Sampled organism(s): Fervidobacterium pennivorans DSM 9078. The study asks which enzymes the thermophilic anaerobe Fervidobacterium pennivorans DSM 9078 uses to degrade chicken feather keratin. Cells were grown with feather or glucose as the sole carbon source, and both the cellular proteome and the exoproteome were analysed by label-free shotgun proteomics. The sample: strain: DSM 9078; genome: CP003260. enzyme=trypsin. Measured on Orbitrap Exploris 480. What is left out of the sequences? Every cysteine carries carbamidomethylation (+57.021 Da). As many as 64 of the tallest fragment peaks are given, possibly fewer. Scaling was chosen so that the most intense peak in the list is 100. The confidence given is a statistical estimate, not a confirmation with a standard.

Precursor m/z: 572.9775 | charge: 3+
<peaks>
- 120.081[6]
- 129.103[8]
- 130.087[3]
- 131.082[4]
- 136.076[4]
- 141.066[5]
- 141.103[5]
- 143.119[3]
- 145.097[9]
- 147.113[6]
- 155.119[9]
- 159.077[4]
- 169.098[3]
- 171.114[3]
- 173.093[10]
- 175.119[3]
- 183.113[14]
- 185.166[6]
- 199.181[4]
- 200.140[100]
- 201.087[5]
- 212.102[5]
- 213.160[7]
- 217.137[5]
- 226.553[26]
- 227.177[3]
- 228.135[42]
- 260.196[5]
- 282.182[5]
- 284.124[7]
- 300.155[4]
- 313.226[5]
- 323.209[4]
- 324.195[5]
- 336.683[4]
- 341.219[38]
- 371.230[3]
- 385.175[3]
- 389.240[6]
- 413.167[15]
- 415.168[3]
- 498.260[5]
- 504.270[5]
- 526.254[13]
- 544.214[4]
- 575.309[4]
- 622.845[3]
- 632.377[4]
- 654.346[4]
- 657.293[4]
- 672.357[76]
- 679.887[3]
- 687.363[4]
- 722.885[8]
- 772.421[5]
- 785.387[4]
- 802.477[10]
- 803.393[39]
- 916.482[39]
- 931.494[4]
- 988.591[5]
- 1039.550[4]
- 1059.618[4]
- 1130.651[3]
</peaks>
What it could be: {"GTAEEVAASVGIDITRK": "90%"}
Modified residues: none
Molecular formula: C72H125N21O27
Precursor mass error: +3.1 ppm
Explained intensity: 10%
Protein: Oligoendopeptidase, pepF/M3 family (Ferpe_1906, H9UEL2)
Residues: 549-565
Observed mass: 1715.911 Da
Residues whose order the peaks leave open: G1-T2, A3-E4, E5-V6, S9-V10, G11-I12, D13-R16
Fragment matches:
129.10: y1-H2O
130.09: y1-NH3
131.08: a2
141.07: b2-H2O
147.11: y1
159.08: b2
212.10: b3-H2O
632.38: y5
679.89: y13^2
802.48: y7
988.59: y9
1059.62: y10
1130.65: y11
Likely interfering peptide: NLLMPADELK [z=2] - b2 228.14, y2 260.20, b3 341.22, y3 389.24, y4 504.27, y5 575.31, y6 672.36, y8 916.48